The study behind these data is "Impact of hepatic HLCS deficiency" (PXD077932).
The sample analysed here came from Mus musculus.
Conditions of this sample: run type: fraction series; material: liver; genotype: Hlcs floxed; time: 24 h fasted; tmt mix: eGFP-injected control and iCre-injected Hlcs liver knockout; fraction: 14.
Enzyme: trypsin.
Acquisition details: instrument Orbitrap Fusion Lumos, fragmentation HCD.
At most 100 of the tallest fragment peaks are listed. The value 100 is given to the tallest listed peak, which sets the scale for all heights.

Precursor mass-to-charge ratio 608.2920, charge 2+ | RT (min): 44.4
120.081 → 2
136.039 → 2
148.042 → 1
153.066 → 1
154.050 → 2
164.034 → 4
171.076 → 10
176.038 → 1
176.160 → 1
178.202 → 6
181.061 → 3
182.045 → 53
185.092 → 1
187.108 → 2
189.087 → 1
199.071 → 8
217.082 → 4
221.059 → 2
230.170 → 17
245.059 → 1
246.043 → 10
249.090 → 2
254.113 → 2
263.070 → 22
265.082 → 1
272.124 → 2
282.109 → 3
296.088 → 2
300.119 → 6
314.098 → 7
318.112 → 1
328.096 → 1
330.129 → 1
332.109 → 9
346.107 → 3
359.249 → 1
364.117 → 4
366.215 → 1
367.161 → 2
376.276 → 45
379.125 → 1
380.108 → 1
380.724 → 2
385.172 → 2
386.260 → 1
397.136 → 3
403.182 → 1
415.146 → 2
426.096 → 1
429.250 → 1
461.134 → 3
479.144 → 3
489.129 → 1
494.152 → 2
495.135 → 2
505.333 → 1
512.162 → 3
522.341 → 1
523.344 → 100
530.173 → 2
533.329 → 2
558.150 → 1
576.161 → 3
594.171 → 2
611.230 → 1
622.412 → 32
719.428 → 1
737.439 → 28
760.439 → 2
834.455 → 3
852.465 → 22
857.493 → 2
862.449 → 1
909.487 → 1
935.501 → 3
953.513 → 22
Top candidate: DM(ox)TDDVFK(tmt)
P(correct): 99%
PTMs: oxidation on M2 and a TMT 6/10/11-plex tag on K8 | Calculated mass: 1214.5692 Da | Error: +0.2 ppm | Matched intensity: 71% | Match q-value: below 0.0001 | Measured neutral mass: 1214.569 Da | Residues whose order the peaks leave open: D1-M2
What each peak is:
m/z 120.081: immonium F
m/z 189.087: TD-CO internal
m/z 199.071: b2-CH4SO+
m/z 217.082: TD internal
m/z 230.170: whole tag
m/z 245.059: b2-H2O+
m/z 249.090: M(ox)T internal
m/z 263.070: b2+
m/z 300.119: b3-CH4SO+
m/z 314.098: TDD-H2O internal
m/z 330.129: DDV internal
m/z 332.109: TDD internal
m/z 346.107: b3-H2O+
m/z 359.249: y1-NH3+
m/z 364.117: b3+
m/z 376.276: y1+
m/z 415.146: b4-CH4SO+
m/z 461.134: b4-H2O+
m/z 479.144: b4+
m/z 505.333: y2-H2O+
m/z 523.344: y2+
m/z 530.173: b5-CH4SO+
m/z 576.161: b5-H2O+
m/z 594.171: b5+
m/z 622.412: y3+
m/z 719.428: y4-H2O+
m/z 737.439: y4+
m/z 834.455: y5-H2O+
m/z 852.465: y5+
m/z 935.501: y6-H2O+
m/z 953.513: y6+